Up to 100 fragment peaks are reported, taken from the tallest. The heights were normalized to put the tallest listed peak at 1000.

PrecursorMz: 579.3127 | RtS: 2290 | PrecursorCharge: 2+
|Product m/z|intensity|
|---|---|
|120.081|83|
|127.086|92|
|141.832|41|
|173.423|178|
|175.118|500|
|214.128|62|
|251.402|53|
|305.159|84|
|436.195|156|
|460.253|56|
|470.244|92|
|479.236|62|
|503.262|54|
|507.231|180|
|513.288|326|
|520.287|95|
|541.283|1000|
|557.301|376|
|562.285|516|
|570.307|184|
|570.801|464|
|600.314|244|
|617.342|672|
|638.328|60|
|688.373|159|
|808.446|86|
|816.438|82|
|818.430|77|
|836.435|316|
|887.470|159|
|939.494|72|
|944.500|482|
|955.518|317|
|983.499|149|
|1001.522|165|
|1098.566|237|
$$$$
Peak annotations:
175.118  y1
520.287  y4
617.342  y5
688.373  y6
816.438  y7
887.470  y8
944.500  y9
214.128  b1
470.244  b4
541.283  b5
638.328  b6
836.435  b8
983.499  b9
305.159  y2-NH3
503.262  y4-NH3
600.314  y5-NH3
818.430  b8-H2O
513.288  a5
570.307  precursor-H2O++
570.801  precursor-NH3++
120.081  imm F
Call: [+57.0215]-RGAQAPPTFR
Confidence: fair, 75%
Other candidates: anything else (speculative, 25%)
Observed mass: 1156.611 Da

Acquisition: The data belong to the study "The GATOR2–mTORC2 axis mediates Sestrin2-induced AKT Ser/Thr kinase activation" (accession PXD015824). Species: Homo sapiens. The digestion used trypsin. Recorded with HCD fragmentation (instrument: Orbitrap Fusion).